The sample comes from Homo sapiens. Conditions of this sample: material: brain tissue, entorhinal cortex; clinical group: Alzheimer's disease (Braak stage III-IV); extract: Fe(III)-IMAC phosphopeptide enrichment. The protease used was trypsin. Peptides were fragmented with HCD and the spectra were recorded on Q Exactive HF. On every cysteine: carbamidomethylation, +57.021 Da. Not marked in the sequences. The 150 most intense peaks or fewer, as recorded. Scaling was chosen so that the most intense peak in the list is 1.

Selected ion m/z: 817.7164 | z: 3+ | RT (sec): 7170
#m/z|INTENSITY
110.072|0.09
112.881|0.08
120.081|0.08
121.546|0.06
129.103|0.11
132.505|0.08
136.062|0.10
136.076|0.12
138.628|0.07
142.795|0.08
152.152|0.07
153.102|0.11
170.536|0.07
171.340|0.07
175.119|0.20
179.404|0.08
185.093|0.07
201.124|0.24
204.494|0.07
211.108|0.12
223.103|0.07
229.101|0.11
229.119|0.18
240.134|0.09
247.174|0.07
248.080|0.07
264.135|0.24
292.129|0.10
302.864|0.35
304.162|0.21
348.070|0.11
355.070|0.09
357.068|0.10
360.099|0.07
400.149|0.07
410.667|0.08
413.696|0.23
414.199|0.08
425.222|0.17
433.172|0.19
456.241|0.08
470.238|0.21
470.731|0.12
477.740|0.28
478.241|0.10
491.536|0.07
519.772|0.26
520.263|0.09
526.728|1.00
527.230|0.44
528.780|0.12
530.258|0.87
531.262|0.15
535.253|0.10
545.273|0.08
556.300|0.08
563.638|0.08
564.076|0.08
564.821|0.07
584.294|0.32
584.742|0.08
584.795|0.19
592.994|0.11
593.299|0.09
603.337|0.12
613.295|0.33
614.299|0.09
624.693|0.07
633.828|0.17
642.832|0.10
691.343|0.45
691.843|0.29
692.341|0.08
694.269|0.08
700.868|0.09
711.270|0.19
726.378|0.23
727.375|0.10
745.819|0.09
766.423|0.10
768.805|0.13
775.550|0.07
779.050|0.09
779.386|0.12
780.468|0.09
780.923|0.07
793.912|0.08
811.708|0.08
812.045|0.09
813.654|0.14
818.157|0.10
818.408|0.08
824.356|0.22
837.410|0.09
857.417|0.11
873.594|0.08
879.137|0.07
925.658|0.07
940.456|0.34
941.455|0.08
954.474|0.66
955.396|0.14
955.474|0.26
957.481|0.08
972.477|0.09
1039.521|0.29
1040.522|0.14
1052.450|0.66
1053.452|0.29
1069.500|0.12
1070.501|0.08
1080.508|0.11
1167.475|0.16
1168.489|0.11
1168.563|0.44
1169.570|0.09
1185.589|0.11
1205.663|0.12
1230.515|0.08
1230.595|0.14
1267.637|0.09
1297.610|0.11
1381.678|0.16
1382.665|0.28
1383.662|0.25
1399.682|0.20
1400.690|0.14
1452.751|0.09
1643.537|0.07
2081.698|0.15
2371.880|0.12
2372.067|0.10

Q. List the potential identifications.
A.
* QYGTISHGIVEVDPMLT[Phospho]PEER (99%)

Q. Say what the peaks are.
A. 110.072: immonium H; 136.076: immonium Y; 175.119: y1; 201.124: IS internal; 211.108: VE-H2O internal; 229.101: PM internal; 229.119: VE internal; 264.135: a2; 292.129: b2; 304.162: y2; 413.696: b8-H2O++; 414.199: b8-H2O++ isotope; 433.172: b4-NH3; 470.238: b9-H2O++; 470.731: b9-NH3++; 477.740: y8-H3PO4++; 478.241: y8-H3PO4++ isotope; 519.772: b10-H2O++; 520.263: b10-NH3++; 526.728: y8++; 527.230: y8++ isotope; 528.780: b10++; 530.258: y4; 531.262: y4 isotope; 535.253: y9-H3PO4++; 545.273: b5-H2O; 584.294: b11-H2O++; 584.795: b11-H2O++ isotope; 593.299: b11++; 613.295: y5-H3PO4; 614.299: y5-H3PO4 isotope; 633.828: b12-H2O++; 642.832: b12++; 691.343: b13-H2O++; 691.843: b13-H2O++ isotope; 692.341: b13-H2O++ 2nd isotope; 711.270: y5; 726.378: y6-H3PO4; 811.708: p-H2O+++; 812.045: p-H2O+++ isotope; 824.356: y6; 857.417: y7-H3PO4; 940.456: b9-NH3; 941.455: b9-NH3 isotope; 954.474: y8-H3PO4; 955.396: y7; 955.474: y8-H3PO4 isotope; 957.481: b9; 1039.521: b10-NH3; 1040.522: b10-NH3 isotope; 1052.450: y8; 1053.452: y8 isotope; 1069.500: y9-H3PO4; 1070.501: y9-H3PO4 isotope; 1080.508: y19++; 1167.475: y9; 1168.563: b11-NH3; 1169.570: b11-NH3 isotope; 1185.589: b11; 1267.637: b12-NH3; 1297.610: y11-H3PO4; 1381.678: b13-H2O; 1382.665: b13-NH3; 1383.662: b13-NH3 isotope; 1399.682: b13; 1400.690: b13 isotope